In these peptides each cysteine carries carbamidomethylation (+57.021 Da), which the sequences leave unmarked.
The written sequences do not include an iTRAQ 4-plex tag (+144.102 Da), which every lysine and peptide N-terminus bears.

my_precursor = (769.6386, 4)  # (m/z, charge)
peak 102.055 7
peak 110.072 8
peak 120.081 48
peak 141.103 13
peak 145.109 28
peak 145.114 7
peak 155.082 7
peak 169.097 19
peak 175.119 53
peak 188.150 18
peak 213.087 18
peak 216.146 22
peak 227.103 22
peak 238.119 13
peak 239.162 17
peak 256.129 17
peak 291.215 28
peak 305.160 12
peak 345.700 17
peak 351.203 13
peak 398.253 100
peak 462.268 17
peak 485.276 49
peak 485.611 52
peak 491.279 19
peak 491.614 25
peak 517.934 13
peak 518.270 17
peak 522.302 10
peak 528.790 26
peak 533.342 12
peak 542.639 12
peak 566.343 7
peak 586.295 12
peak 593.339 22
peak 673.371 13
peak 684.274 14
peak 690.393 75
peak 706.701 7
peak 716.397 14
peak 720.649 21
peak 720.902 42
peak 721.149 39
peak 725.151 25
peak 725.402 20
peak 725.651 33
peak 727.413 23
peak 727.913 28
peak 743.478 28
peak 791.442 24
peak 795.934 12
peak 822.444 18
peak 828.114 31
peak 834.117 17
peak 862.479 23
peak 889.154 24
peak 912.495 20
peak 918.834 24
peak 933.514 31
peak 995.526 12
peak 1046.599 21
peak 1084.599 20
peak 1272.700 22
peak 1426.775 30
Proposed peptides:
  ALS(ph)PAAPRPSRGPS(ph)PGPELAATPASIFR	medium, 80%
  ALS(ph)PAAPRPS(ph)RGPSPGPELAATPASIFR	very low, 20%
Same sequence; the site is what is uncertain.
Species: Mus musculus
Precursor neutral mass: 3074.525 Da
Peak labels, taking the likeliest candidate:
peak 102.055 7 immonium E
peak 110.072 8 ?
peak 120.081 48 immonium F
peak 141.103 13 ?
peak 145.109 28 cleaved tag
peak 145.114 7 ?
peak 155.082 7 ?
peak 169.097 19 ?
peak 175.119 53 y1
peak 188.150 18 a1
peak 213.087 18 ?
peak 216.146 22 b1
peak 227.103 22 ?
peak 238.119 13 internal PAS-H2O
peak 239.162 17 ?
peak 256.129 17 internal PAS
peak 291.215 28 ?
peak 305.160 12 y2-NH3
peak 345.700 17 y6^2
peak 351.203 13 ?
peak 398.253 100 b3-H3PO4
peak 462.268 17 ?
peak 485.276 49 ?
peak 485.611 52 ?
peak 491.279 19 ?
peak 491.614 25 ?
peak 517.934 13 ?
peak 518.270 17 ?
peak 522.302 10 y4
peak 528.790 26 ?
peak 533.342 12 ?
peak 542.639 12 ?
peak 566.343 7 b5-H3PO4
peak 586.295 12 ?
peak 593.339 22 y5
peak 673.371 13 y6-NH3
peak 684.274 14 ?
peak 690.393 75 y6
peak 706.701 7 ?
peak 716.397 14 ?
peak 720.649 21 ?
peak 720.902 42 ?
peak 721.149 39 ?
peak 725.151 25 ?
peak 725.402 20 ?
peak 725.651 33 ?
peak 727.413 23 ?
peak 727.913 28 ?
peak 743.478 28 ?
peak 791.442 24 y7
peak 795.934 12 ?
peak 822.444 18 ?
peak 828.114 31 ?
peak 834.117 17 ?
peak 862.479 23 y8
peak 889.154 24 ?
peak 912.495 20 ?
peak 918.834 24 ?
peak 933.514 31 y9
peak 995.526 12 y20-H3PO4^2
peak 1046.599 21 y10
peak 1084.599 20 ?
peak 1272.700 22 y12
peak 1426.775 30 y14

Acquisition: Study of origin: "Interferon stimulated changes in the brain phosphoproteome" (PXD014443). Organism(s): Mus musculus. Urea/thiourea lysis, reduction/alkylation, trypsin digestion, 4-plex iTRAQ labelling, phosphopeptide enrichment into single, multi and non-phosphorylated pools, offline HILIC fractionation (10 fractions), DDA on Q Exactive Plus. The sample: material: primary astrocytes; extract: singly phosphorylated peptides; fraction: 2. Protease used: trypsin.